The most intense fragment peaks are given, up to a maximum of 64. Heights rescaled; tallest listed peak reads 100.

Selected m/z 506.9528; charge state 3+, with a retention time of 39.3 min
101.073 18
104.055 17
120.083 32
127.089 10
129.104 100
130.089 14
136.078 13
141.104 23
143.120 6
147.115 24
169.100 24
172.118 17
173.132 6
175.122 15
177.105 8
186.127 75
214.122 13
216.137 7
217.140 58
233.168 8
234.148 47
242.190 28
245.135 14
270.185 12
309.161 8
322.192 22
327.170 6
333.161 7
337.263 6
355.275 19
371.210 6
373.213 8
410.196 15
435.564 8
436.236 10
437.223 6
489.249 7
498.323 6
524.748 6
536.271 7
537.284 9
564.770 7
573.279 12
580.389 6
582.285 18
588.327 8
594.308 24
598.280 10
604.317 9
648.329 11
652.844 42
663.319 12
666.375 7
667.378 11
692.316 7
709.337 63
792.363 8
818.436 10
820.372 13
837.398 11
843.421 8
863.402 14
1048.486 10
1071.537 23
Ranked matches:
#1 MKGATVIGLTSSPEK [90%]
Modifications: none
Precursor mass error: +15.9 ppm
Bonds covered: 6 of 14
Protein: Quinone oxidoreductase (BTBSAS_160049, A0A1D2L2M9)
Location: 163-177
Precursor neutral mass: 1517.837 Da
Order not fixed by the main ion series: M1-T5, G8-L9, T10-S12, P13-E14
Peak identities: 147.12 = y1 | 373.21 = y3 | 648.33 = y6 | 818.44 = y8 | 245.14 = b5^2 | 588.33 = b6 | 129.10 = y1-H2O | 130.09 = y1-NH3 | 371.21 = b8-NH3^2 | 104.06 = imm. M

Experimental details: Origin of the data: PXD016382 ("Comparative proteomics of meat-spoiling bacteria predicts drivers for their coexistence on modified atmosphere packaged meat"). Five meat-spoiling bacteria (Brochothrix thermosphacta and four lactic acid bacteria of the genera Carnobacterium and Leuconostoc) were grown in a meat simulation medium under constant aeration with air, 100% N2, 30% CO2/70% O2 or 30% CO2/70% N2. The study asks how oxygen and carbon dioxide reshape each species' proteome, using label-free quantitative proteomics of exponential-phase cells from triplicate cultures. Proteins were cut into peptides with trypsin. The fragmentation method was HCD, and the measurements were made on Q Exactive HF-X.